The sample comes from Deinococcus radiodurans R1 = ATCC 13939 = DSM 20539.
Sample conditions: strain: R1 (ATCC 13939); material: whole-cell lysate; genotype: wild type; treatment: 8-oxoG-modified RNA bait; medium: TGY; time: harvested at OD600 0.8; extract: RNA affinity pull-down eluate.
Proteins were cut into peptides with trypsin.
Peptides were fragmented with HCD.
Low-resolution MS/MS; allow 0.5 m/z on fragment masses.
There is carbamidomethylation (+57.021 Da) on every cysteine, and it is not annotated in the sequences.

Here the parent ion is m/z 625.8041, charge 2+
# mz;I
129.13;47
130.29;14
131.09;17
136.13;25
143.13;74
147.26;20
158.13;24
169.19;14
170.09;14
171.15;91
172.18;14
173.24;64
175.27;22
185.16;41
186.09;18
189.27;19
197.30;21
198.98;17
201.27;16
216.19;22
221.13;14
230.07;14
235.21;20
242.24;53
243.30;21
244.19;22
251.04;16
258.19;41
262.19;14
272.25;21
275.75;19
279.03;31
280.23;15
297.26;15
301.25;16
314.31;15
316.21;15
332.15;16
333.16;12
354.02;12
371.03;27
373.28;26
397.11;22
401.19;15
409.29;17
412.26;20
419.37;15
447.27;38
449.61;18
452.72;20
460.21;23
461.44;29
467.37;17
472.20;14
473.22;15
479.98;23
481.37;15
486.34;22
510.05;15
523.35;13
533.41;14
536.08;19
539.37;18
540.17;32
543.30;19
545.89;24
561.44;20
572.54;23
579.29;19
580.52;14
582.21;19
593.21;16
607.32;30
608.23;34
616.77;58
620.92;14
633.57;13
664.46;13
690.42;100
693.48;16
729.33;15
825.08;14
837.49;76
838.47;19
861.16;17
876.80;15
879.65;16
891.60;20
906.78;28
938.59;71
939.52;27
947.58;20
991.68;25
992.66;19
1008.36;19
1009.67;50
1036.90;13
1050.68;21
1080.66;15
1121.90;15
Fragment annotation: 129.13: y1-18 | 143.13: a2 | 147.26: y1 | 171.15: b2 | 242.24: b3 | 373.28: y4-17 | 447.27: y5 | 533.41: a6 | 543.30: b6-18 | 561.44: b6 | 616.77: precursor-18^2+ | 633.57: y7 | 690.42: y8 | 837.49: y9 | 838.47: y9 isotope | 938.59: y10 | 939.52: y10 isotope | 1009.67: y11 | 1080.66: y12
Best match: GLAATFGGEGGGEK
Est. probability: 99%
Modified residues: none | Mass error: -0.2 ppm | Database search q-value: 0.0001 | Source protein: Haem-binding domain-containing protein (DR_1439, Q9RUE7) | Protein positions: 150-163 | Protein's organism: Deinococcus radiodurans | Residues the ladder does not order: G1-L2, G8-E9, G10-E13